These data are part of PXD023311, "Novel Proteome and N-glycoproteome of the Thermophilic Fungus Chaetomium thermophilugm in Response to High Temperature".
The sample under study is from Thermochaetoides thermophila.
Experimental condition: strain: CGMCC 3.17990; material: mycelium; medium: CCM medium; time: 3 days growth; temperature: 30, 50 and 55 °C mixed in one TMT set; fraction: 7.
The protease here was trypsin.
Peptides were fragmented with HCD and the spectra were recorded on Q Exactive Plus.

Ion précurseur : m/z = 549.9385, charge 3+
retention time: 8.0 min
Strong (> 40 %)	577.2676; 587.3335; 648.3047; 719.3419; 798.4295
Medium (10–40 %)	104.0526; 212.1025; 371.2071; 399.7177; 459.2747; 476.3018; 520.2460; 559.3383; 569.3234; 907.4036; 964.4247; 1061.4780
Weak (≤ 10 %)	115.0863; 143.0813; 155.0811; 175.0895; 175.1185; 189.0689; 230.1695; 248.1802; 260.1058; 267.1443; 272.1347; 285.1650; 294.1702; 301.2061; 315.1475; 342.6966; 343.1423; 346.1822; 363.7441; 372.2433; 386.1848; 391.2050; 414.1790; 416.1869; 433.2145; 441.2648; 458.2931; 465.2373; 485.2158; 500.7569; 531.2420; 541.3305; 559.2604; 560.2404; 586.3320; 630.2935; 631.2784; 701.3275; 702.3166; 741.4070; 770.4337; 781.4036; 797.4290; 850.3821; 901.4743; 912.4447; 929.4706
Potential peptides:
#1 [TMT6plex]-AASQPGGMAAGSSGNR	very high
Modifications: a TMT 6/10/11-plex tag on the N-terminus
Formula: C62[13C]4H111N22[15N]O24S
Calculated mass: 1646.7998 Da
Error: -3.7 ppm
Intensity explained: 85%
Cleavages seen: 14 of 15
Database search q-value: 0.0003
From protein: ER membrane protein SH3 (CTHT_0067020, G0SGN8)
Taxon: Chaetomium thermophilum
Residues the ladder does not order: G14-N15
Matched peaks: imm M at 104.0526; int(AA-28) at 115.0863; int(AA) at 143.0813; int(PG) at 155.0811; y1 at 175.1185; int(GM) at 189.0689; int(PGG) at 212.1025; whole tag at 230.1695; int(GMA) at 260.1058; y2-17 at 272.1347; b1 at 301.2061; int(PGGM) at 343.1423; y3 at 346.1822; b2 at 372.2433; int(PGGMA) at 414.1790; y4-17 at 416.1869; y4 at 433.2145; b3-18 at 441.2648; b3 at 459.2747; int(PGGMAA) at 485.2158; y5 at 520.2460; y12(2+) at 531.2420; y6-18 at 559.2604; a4 at 559.3383; y6-17 at 560.2404; b4-18 at 569.3234; y6 at 577.2676; b4 at 587.3335; y7-18 at 630.2935; y7-17 at 631.2784; y7 at 648.3047; y8-18 at 701.3275; y8-17 at 702.3166; y8 at 719.3419; b6 at 741.4070; a7 at 770.4337; b7-17 at 781.4036; b7 at 798.4295; y9 at 850.3821; a8 at 901.4743; y10 at 907.4036; b8-17 at 912.4447; b8 at 929.4706; y11 at 964.4247; y12 at 1061.4780